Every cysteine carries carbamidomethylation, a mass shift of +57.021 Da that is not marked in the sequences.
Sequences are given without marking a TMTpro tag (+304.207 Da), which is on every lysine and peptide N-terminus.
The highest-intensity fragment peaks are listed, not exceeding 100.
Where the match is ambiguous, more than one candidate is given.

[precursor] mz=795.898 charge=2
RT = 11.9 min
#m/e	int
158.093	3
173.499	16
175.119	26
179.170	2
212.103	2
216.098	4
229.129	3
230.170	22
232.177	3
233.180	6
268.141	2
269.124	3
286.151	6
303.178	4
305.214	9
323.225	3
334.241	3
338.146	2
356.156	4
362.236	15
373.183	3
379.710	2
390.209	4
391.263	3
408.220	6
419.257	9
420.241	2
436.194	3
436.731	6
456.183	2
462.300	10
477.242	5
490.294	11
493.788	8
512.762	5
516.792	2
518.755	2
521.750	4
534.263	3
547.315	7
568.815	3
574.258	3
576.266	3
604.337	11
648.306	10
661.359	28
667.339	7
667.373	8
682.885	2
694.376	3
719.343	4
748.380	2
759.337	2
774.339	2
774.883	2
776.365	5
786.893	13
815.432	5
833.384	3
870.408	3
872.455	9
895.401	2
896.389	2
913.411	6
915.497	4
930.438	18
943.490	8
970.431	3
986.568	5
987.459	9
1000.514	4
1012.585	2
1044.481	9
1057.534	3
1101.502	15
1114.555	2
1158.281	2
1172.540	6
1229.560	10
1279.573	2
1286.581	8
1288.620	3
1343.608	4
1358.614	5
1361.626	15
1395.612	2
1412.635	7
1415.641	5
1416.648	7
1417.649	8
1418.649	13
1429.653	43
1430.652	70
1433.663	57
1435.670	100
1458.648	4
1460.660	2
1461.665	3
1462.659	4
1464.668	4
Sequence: GGAGGGPGGAGGGSSQR [confident]
Mods: only the fixed ones; Formula: C56[13C]7H104N22[15N]2O24; Backbone bonds with an ion: 16 of 16; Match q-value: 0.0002; From protein: Phosphofurin acidic cluster sorting protein 1 (Pacs1, O88588); Protein positions: 5-21; Neutral mass: 1589.781 Da
Fragment assignments: 158.09 is y1-NH3 | 175.12 is y1 | 212.10 is int. GGP | 269.12 is int. GGGP | 286.15 is y2-NH3 | 303.18 is y2 | 305.21 is cleaved tag | 334.24 is a1 | 362.24 is b1 | 373.18 is y3-NH3 | 390.21 is y3 | 391.26 is a2 | 419.26 is b2 | 462.30 is a3 | 477.24 is y4 | 490.29 is b3 | 534.26 is y5 | 547.32 is b4 | 574.26 is y6-NH3 | 604.34 is b5 | 648.31 is y7 | 661.36 is b6 | 719.34 is y8 | 759.34 is y9-NH3 | 776.37 is y9 | 786.89 is prec-H2O²⁺ | 815.43 is b8 | 833.38 is y10 | 872.46 is b9 | 913.41 is y11-NH3 | 915.50 is a10 | 930.44 is y11 | 943.49 is b10 | 970.43 is y12-NH3 | 987.46 is y12 | 1000.51 is b11 | 1044.48 is y13 | 1057.53 is b12 | 1101.50 is y14 | 1114.56 is b13 | 1172.54 is y15 | 1229.56 is y16 | 1288.62 is b15

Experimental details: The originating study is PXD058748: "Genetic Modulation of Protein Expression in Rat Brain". The sample derives from Rattus norvegicus. Sample conditions: material: whole brain. The proteins were cleaved with trypsin. Recorded with HCD fragmentation (instrument: Orbitrap Fusion).